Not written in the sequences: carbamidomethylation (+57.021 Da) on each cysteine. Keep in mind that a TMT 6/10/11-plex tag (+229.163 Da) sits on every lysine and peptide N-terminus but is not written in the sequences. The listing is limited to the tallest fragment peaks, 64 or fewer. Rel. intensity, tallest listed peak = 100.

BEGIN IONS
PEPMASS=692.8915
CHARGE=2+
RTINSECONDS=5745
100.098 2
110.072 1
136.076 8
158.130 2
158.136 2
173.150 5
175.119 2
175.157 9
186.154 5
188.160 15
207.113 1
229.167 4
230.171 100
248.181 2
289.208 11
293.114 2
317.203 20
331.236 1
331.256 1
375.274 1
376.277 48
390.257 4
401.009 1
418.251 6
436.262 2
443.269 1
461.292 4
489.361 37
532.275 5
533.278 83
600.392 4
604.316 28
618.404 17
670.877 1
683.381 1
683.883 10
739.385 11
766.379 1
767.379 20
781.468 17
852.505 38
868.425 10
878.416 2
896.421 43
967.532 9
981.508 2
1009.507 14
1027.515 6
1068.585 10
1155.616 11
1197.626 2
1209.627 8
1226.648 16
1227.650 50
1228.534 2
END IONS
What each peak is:
376.277	y1 +K
489.361	y2 +L
618.404	y3 +E
781.468	y4 +Y
852.505	y5 +A
967.532	y6 +D
1068.585	y7 +T
317.203	b1 +S
418.251	b2 +T
533.278	b3 +D
604.316	b4 +A
767.379	b5 +Y
896.421	b6 +E
1009.507	b7 +L
600.392	y3-H2O
878.416	b6-H2O
289.208	a1
390.257	a2
739.385	a5
868.425	a6
981.508	a7
683.883	prec-H2O(2+)
293.114	internal YE
136.076	imm(Y)
230.171	tag ion
Peptide call: STDAYELK (confidence 0.99)
Molecular formula: C56[13C]8H103N11[15N]2O20
Calculated mass: 1383.7651 Da
Bond coverage: 7 of 7
Order not shown by the fragments: none

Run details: Protease used: trypsin. The measurements were made on Q Exactive HF.